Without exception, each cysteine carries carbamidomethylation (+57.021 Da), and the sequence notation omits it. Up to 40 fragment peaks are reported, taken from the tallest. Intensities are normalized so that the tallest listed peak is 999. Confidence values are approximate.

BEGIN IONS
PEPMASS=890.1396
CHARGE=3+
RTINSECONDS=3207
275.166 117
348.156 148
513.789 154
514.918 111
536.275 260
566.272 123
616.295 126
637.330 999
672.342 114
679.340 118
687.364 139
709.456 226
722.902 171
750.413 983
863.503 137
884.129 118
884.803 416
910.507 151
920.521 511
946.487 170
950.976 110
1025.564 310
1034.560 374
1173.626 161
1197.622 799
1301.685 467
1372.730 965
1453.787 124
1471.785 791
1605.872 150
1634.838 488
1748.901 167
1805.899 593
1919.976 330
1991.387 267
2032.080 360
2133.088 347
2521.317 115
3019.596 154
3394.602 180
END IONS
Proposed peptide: AVIKPTVNSDFEAVYNGILTNFQK (99%)
PTMs: none | Precursor mass error: +2.3 ppm | Matched intensity: 75% | Precursor neutral mass: 2667.397 Da | Peptide ends: one end was not made by the enzyme | Order not shown by the fragments: A1-V7, N8-D10, F11-E12, N21-F22, Q23-K24
Peak annotations:
* 275.166 = y2
* 536.275 = y4
* 637.330 = y5
* 750.413 = y6
* 863.503 = y7
* 920.521 = y8
* 1034.560 = y9
* 1197.622 = y10
* 709.456 = b7
* 1025.564 = b10
* 1301.685 = b12
* 1372.730 = b13
* 1471.785 = b14
* 1634.838 = b15
* 1748.901 = b16
* 1805.899 = b17
* 2032.080 = b19
* 2133.088 = b20
* 1453.787 = b14-H2O
* 950.976 = b18-H2O++
* 884.129 = parent-H2O+++
* 348.156 = FEA internal

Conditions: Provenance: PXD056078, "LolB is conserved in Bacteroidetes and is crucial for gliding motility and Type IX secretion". The sample was obtained from Flavobacterium johnsoniae. Digested with trypsin. Data were collected on timsTOF Pro.